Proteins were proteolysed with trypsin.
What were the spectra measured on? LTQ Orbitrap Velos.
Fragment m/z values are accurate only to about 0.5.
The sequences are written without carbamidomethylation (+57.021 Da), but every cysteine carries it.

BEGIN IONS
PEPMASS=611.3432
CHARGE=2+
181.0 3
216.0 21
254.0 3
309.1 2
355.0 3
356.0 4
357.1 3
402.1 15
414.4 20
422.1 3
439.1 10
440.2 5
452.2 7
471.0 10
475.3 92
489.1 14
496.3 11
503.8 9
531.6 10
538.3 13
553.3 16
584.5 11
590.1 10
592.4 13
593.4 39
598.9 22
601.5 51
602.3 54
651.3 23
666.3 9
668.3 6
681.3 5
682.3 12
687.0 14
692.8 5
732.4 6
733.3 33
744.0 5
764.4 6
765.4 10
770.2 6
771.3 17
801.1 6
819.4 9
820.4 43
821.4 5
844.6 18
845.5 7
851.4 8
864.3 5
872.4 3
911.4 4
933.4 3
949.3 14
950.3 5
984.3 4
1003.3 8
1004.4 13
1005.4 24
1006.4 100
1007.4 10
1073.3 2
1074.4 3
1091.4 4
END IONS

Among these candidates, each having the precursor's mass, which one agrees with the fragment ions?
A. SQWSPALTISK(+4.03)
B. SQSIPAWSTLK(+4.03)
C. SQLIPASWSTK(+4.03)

Option A. b and y ions with a match: 10 for A, 7 for B and 3 for C.

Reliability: 0.95
Ion assignments:
* 216.0 = b2
* 402.1 = b3
* 452.2 = y4
* 471.0 = b4-H2O
* 489.1 = b4
* 503.8 = y9²⁺
* 602.3 = p-H2O²⁺
* 733.3 = y7
* 770.2 = b7
* 820.4 = y8
* 821.4 = y8 M+1
* 984.3 = b9
* 1006.4 = y9
* 1007.4 = y9 M+1